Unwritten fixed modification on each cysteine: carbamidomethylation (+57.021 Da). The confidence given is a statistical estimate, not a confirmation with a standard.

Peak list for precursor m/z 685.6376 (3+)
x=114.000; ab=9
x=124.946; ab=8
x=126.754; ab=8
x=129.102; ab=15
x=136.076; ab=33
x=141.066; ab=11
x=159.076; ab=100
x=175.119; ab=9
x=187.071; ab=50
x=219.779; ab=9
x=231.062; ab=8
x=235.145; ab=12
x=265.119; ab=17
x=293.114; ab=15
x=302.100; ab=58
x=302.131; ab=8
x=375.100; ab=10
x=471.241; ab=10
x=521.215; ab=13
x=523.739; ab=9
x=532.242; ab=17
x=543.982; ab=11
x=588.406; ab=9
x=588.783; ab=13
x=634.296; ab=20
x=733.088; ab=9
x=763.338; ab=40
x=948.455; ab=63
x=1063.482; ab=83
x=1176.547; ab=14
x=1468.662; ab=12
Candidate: DADDAVYELN[Deamidated]GKELCGER (very strong)
Precursor error: +0.5 ppm
Intensity explained: 82%
Protein match: Serine/arginine-rich splicing factor 6 (SRSF6, Q13247)
Taxon: Homo sapiens
Order taken from the database: D1-A2, D4-V6, Y7-E8, G11-K12, C15-E17
Ion assignments:
mz,ion
136.08,immonium Y
159.08,a(2)+
175.12,y(1)+
187.07,b(2)+
231.06,internal DD
265.12,internal YE-CO
293.11,internal YE
302.10,b(3)+
521.22,y(4)+
523.74,y(9)-NH3++
532.24,y(9)++
588.78,y(10)++
634.30,y(5)+
763.34,y(6)+
948.46,y(8)+
1063.48,y(9)+
1176.55,y(10)+
1468.66,y(12)+

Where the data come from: The sample analysed here came from Homo sapiens. Experimental condition: strain: HUVEC (primary human umbilical vein endothelial cells); material: endothelial cells; treatment: interleukin 1-beta; extract: nuclear protein fraction; method: label-free DDA, Q Exactive. Peptides were produced with trypsin as the protease. Fragmentation: HCD.